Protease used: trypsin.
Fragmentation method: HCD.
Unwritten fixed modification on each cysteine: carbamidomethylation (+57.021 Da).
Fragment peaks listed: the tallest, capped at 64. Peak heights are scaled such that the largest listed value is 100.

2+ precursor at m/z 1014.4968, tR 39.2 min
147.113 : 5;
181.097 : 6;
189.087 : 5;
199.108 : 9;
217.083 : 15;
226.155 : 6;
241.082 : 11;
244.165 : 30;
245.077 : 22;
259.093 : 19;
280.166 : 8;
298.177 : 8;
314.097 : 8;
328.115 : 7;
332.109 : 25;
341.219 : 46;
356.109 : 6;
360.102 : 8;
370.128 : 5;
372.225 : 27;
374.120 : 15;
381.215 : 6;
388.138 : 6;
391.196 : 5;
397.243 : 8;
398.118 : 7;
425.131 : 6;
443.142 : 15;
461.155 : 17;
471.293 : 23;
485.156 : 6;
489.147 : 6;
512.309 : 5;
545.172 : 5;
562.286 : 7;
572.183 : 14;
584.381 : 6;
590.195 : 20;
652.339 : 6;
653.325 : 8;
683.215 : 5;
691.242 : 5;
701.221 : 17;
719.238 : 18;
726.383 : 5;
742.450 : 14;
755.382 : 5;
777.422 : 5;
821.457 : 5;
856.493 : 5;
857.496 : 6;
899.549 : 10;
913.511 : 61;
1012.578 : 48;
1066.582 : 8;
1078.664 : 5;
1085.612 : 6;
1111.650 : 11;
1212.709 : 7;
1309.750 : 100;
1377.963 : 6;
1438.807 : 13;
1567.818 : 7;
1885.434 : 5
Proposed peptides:
- TDDEEEPTVVGNGTIVGAPK (confident, 99%)
Bonds covered: 16 of 19 | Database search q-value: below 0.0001 | Residues the ladder does not order: T1-D2, G13-T14, G17-A18
Marked peaks: 147.113 y1; 181.097 internal-PT-H2O; 189.087 a2; 199.108 internal-PT; 217.083 b2; 226.155 y2-H2O; 241.082 internal-EE-H2O; 244.165 y2; 245.077 internal-DE; 259.093 internal-EE; 298.177 y3-NH3; 314.097 b3-H2O; 332.109 b3; 341.219 internal-IVGA; 356.109 internal-DEE-H2O; 360.102 internal-DDE; 370.128 internal-EEE-H2O; 372.225 y4; 374.120 internal-DEE; 388.138 internal-EEE; 397.243 internal-PTVV; 443.142 b4-H2O; 461.155 b4; 471.293 y5; 489.147 internal-DDEE; 572.183 b5-H2O; 584.381 y6; 590.195 b5; 691.242 a6; 701.221 b6-H2O; 719.238 b6; 742.450 y8; 856.493 y9; 913.511 y10; 1012.578 y11; 1111.650 y12; 1212.709 y13; 1309.750 y14; 1438.807 y15; 1567.818 y16